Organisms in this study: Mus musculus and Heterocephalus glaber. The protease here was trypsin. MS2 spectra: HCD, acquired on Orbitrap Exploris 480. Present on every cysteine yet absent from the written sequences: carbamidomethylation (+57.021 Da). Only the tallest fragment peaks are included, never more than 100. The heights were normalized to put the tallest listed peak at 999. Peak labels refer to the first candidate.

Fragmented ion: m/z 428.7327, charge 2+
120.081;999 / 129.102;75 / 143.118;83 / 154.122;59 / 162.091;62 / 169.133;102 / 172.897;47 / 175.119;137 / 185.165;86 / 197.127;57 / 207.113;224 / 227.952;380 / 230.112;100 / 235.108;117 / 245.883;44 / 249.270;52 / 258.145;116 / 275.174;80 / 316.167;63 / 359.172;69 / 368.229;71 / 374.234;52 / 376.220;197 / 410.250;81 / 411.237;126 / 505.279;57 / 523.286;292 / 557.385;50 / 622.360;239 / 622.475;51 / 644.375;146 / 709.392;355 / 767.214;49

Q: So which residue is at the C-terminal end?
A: The residue is lysine (K).

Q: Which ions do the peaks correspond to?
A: imm(F) 120.081 | y6 709.392 | y4 523.286 | y5 622.360 | a2 207.113 | y3 376.220 | b2 235.108 | y2-NH3 258.145 | TQ internal 230.112 | y2 275.174 | y1-H2O 129.102 | b3-H2O 316.167 | y4-H2O 505.279

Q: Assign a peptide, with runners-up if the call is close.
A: FSVFTQK, 0.99

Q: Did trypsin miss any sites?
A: Count: 0.

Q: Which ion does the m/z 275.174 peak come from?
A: m/z 275.174 corresponds to y2, i.e. the last 2 residues (QK), charge 1+.

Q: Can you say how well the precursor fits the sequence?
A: Since the calculated m/z is 428.7318, the error works out to +2.1 ppm.